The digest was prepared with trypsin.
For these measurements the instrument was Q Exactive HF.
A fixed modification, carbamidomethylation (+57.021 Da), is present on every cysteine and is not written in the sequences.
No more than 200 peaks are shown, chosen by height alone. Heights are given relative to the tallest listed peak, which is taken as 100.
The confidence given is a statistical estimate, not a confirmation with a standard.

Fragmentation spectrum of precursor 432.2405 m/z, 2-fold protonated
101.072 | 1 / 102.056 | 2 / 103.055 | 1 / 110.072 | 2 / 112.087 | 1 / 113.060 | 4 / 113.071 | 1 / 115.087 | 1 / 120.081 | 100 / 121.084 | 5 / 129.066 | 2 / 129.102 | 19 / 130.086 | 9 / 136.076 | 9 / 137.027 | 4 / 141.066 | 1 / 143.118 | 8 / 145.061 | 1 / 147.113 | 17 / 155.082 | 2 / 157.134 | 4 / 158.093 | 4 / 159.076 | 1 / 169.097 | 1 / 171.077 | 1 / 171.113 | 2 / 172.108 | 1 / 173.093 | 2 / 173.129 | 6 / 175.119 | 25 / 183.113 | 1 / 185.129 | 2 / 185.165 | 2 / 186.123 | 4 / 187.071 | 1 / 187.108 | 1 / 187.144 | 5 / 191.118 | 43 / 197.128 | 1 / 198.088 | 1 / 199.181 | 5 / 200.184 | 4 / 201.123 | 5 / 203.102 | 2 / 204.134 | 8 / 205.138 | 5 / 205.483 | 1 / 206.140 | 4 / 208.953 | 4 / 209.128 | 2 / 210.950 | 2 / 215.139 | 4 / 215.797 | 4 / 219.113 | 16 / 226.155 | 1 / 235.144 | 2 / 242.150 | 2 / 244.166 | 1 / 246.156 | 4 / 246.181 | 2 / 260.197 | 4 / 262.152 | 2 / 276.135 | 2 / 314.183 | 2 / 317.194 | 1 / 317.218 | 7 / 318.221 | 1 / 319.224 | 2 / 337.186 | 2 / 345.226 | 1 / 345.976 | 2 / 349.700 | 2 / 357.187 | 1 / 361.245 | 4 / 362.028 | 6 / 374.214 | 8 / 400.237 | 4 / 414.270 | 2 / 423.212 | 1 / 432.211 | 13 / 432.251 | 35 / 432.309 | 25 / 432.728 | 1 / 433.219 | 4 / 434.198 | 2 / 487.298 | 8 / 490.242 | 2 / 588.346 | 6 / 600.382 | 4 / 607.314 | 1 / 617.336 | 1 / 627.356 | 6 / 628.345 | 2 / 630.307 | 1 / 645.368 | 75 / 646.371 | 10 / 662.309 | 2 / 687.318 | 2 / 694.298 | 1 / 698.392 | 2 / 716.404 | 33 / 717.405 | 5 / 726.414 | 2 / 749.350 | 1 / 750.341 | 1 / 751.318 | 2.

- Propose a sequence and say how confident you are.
  FAGTIQAR, probability 99%

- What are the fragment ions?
  immonium Q at 101.07 | immonium R-NH3 at 112.09 | immonium F at 120.08 | immonium F M+1 at 121.08 | int. AG at 129.07 | int. GT-H2O at 141.07 | y1-NH3 at 158.09 | int. GT at 159.08 | y1 at 175.12 | int. TI-CO at 187.14 | a2 at 191.12 | int. TI-H2O at 197.13 | int. TI at 215.14 | b2 at 219.11 | int. IQ at 242.15 | y2 at 246.16 | b3 at 276.14 | y6-H2O^2 at 314.18 | y7-H2O^2 at 349.70 | y3-NH3 at 357.19 | y3 at 374.21 | y4 at 487.30 | y5 at 588.35 | y6-H2O at 627.36 | y6-NH3 at 628.35 | y6 at 645.37 | y6 M+1 at 646.37 | y7-H2O at 698.39 | y7 at 716.40 | y7 M+1 at 717.41

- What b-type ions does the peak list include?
  b2 and b3.

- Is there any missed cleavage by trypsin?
  It has none.